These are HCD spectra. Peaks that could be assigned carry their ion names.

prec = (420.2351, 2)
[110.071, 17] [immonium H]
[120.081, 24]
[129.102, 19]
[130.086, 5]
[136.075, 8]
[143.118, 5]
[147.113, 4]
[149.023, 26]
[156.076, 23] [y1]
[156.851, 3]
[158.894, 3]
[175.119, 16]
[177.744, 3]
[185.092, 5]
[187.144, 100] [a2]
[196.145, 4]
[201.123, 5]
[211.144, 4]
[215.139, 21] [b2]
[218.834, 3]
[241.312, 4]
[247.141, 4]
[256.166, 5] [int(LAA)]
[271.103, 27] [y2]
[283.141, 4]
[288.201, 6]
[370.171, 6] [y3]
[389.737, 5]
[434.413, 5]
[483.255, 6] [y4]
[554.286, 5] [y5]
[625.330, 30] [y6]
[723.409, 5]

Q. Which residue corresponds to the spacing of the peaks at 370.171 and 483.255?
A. It works out to 113.084, which fits leucine or isoleucine (L/I) (residue mass 113.084).

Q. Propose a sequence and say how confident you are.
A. TLAALVDH, 99%

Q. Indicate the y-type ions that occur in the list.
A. y1, y2, y3, y4, y5 and y6.